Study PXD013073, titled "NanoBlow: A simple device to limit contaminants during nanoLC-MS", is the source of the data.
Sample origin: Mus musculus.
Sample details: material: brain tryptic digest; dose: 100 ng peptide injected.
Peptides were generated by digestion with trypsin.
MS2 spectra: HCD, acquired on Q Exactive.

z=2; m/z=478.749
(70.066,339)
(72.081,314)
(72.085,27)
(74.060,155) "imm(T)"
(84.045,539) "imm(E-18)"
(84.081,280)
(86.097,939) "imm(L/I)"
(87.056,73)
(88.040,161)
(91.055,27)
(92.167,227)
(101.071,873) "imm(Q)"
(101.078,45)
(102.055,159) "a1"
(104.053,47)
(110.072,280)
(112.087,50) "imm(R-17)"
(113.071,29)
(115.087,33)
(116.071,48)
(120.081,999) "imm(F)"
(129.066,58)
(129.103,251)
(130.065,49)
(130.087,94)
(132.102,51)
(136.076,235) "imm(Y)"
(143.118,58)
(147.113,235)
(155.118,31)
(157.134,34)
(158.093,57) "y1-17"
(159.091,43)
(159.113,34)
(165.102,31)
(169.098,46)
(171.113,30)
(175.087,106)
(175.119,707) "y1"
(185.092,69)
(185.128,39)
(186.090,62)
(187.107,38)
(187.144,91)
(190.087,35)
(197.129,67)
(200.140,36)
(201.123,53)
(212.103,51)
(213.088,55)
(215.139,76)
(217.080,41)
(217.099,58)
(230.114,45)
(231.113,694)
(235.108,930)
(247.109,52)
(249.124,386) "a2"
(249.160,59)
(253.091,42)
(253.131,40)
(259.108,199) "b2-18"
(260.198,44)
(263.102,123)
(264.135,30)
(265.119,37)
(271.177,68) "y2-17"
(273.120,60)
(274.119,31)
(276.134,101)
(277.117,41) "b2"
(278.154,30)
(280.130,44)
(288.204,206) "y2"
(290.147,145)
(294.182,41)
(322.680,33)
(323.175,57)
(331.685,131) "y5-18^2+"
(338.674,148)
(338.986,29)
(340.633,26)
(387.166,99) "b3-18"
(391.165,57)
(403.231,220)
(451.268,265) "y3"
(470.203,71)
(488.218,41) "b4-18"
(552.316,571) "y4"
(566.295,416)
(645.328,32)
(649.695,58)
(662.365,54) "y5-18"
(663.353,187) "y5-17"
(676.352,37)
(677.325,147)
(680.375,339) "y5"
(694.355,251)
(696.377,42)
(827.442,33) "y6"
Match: EFQTYIR [0.99]
Chemical formula: C44H65N11O13 | Monoisotopic mass: 955.4763 Da | Matched intensity: 48% | Species: Mus musculus | Order taken from the database: none